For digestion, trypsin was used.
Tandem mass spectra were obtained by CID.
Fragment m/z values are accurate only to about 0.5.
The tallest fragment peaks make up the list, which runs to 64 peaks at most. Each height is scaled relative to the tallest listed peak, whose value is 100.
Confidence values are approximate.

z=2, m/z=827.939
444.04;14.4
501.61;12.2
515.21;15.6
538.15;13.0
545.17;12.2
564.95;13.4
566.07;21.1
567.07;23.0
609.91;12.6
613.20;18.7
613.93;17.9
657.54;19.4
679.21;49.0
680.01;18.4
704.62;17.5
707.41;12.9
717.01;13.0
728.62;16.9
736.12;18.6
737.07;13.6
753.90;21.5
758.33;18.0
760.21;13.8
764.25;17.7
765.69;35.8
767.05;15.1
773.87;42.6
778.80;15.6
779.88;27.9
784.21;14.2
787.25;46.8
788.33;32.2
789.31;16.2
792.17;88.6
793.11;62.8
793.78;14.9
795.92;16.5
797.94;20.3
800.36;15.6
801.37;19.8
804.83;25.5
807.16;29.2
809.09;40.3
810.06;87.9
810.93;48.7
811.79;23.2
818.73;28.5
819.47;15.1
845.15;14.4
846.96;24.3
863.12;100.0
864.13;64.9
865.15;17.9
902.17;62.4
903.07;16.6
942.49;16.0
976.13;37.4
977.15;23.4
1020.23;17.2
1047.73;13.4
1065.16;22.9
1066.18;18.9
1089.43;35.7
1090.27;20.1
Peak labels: 863.12 [y9]; 976.13 [y10]; 1089.43 [y11]; 545.17 [y11++]; 566.07 [b5]; 792.17 [b7]; 764.25 [a7]; 679.21 [b6 or y7]; 818.73 [precursor-H2O++]; 864.13 [y9 isotope]; 977.15 [y10 isotope]; 1090.27 [y11 isotope]
Possible peptides:
* LLDSHLLPSASASESK - fairly high, 90%
Modified residues: none; Elemental formula: C71H119N19O26; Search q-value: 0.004; Neutral mass: 1653.863 Da